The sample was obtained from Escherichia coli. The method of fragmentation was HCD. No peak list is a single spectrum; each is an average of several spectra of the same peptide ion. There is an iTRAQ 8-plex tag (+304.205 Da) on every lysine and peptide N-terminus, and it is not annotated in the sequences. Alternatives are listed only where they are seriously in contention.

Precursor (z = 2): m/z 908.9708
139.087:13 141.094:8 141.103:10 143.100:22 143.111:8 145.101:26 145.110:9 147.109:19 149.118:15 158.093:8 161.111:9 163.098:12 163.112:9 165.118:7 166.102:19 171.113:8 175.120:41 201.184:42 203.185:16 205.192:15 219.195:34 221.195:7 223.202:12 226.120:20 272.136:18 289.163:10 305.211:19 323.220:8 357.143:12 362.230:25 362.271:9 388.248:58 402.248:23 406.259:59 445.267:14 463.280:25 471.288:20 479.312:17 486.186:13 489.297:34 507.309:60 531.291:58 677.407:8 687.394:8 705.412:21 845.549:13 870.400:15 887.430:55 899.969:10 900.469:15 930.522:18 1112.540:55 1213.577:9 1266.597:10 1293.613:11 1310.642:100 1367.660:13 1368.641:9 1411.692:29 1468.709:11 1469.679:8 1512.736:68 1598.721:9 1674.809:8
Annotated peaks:
mz,ion
175.12,y(1)
289.16,y(2)
402.25,y(3)
531.29,y(4)
887.43,y(8)
1112.54,y(10)
1213.58,y(11)
1310.64,y(12)
1411.69,y(13)
406.26,b(1)
507.31,b(2)
705.41,b(4)
930.52,b(6)
158.09,y(1)-NH3
272.14,y(2)-NH3
870.40,y(8)-NH3
1293.61,y(12)-NH3
489.30,b(2)-H2O
687.39,b(4)-H2O
479.31,a(2)
899.97,precursor-H2O++
900.47,precursor-NH3++
226.12,int(PQ)
357.14,int(PGSD)
486.19,int(PGSDE)
305.21,tag ion
Peptide: TTPTPQPGSDEINR
Assignment confidence: very strong
Mods: only the fixed ones
Elemental formula: C69[13C]7H125N22[15N]O28
Calculated mass: 1815.9270 Da
Intensity explained: 54%
Species: Escherichia coli
Stretches of unproven order: P5-Q6, P7-D10